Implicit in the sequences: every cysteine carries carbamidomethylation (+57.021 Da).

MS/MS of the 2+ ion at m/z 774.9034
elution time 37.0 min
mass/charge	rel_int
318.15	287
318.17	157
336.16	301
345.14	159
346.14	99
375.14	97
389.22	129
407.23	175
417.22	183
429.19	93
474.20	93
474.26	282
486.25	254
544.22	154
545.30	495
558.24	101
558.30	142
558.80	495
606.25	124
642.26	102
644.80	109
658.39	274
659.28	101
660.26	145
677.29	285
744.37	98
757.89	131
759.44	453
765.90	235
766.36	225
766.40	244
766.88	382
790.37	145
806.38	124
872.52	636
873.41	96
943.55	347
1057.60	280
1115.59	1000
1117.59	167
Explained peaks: 318.17 is y3, 345.14 is b4, 474.20 is b5-H2O, 474.26 is y5, 545.30 is y6, 606.25 is b6, 658.39 is y7, 659.28 is b7-H2O, 660.26 is b7-NH3, 677.29 is b7, 759.44 is y8, 765.90 is p-H2O(2+), 766.40 is p-NH3(2+), 790.37 is b8, 872.52 is y9, 873.41 is b9-H2O, 943.55 is y10, 1057.60 is y11
Suggested sequence: GADTFNALTLAGVGNK, probability 0.75 or GADTFNALTIAGVGNK, probability 0.25
These differ only by I and L, which have the same mass.

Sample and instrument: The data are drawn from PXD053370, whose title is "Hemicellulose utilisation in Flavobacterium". The sample analysed here came from Flavobacterium sp. F52. Sample conditions: strain: DSM2064 (UW101); material: whole cells; medium: minimal A medium with xyloglucan. The digest was prepared with trypsin. Instrument | Orbitrap Fusion.